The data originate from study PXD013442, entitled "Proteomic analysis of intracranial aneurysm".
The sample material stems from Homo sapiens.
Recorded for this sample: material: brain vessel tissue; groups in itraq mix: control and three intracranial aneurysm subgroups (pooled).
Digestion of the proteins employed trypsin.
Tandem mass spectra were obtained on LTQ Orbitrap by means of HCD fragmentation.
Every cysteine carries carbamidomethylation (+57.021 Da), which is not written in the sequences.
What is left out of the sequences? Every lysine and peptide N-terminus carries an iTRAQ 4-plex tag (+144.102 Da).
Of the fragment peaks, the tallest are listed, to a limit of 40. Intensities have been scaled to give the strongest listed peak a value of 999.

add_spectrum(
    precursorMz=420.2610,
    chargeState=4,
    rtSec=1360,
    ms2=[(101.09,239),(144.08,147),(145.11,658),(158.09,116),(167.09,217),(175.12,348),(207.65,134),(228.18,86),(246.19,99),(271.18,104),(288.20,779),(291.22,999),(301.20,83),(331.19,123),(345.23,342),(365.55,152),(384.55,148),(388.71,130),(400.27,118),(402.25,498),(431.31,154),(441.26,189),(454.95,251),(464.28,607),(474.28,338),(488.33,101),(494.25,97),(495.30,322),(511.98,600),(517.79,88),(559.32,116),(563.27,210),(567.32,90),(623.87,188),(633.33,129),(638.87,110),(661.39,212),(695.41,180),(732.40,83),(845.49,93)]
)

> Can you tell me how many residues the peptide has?
Its length is 11 residues.

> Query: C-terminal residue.
R, arginine.

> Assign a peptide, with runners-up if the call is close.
{"LVTSKGDKELR": "99%"}

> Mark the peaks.
* 145.11 = intact tag
* 158.09 = y1-17
* 175.12 = y1
* 271.18 = y2-17
* 288.20 = y2
* 345.23 = y4^2
* 400.27 = b5-18^2
* 441.26 = y9^3
* 464.28 = b9^3
* 474.28 = y10^3
* 495.30 = b7^2
* 661.39 = y9^2

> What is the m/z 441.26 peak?
At m/z 441.26 the ion is y9^3, which denotes the last 9 residues (TSKGDKELR), charge 3+.

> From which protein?
Fibrinogen alpha chain (FGA, P02671), residues 433 to 443.

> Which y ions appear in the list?
y1, y2, y4, y9 and y10.